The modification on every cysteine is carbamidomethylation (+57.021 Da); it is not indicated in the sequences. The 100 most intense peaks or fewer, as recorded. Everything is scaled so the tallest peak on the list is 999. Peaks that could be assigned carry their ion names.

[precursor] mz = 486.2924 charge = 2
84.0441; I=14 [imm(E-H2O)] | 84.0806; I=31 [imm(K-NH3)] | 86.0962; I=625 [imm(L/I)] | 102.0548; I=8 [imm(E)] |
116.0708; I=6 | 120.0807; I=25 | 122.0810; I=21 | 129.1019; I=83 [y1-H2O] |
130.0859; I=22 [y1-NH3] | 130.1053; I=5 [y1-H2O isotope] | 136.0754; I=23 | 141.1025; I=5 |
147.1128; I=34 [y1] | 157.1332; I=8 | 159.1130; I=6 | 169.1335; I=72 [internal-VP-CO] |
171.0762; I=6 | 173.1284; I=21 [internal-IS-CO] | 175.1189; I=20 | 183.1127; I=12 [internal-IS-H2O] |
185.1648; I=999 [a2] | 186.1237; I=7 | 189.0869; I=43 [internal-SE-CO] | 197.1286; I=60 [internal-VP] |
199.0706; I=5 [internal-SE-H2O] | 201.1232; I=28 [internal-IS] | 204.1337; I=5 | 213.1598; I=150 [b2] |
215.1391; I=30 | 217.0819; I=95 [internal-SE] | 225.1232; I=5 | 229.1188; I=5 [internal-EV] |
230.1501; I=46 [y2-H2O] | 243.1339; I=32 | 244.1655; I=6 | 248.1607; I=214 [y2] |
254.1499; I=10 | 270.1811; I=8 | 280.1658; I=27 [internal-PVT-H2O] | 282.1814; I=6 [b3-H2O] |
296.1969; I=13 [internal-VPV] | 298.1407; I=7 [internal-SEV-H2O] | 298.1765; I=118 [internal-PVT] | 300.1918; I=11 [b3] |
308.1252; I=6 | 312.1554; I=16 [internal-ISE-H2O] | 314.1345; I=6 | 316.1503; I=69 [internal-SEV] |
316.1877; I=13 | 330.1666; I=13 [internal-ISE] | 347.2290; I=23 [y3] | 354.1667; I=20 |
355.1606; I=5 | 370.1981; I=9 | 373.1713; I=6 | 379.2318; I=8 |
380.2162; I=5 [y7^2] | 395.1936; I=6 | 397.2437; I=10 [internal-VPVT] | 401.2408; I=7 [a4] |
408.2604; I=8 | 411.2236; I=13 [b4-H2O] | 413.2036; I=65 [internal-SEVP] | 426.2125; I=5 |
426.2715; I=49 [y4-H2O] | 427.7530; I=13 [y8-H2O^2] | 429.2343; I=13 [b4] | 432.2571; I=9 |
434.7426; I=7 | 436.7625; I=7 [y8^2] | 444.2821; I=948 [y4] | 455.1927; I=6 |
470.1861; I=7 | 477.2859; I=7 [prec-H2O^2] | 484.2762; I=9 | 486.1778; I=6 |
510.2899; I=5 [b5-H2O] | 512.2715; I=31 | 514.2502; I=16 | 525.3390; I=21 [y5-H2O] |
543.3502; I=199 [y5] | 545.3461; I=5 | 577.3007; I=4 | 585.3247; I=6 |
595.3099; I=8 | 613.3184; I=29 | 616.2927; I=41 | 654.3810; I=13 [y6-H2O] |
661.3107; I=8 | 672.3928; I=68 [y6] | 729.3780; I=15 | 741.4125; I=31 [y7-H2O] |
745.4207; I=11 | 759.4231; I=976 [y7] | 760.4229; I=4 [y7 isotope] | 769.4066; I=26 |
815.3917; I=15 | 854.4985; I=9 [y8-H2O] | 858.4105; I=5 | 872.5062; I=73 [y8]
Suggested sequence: VISEVPVTK
Confidence in the match: confident
Modifications: none | Chemical formula: C44H78N10O14 | Monoisotopic mass: 970.5699 Da | Error: +0.4 ppm | Intensity explained: 90% | Species: Pisum sativum | Measured neutral mass: 970.570 Da | Stretches of unproven order: none

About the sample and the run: Organism: Lathyrus oleraceus. Experimental condition: material: chloroplast membrane fraction; extract: sucrose gradient membrane fraction, in-gel tryptic digest. Proteolysis was carried out with trypsin. MS instrument: Orbitrap Eclipse.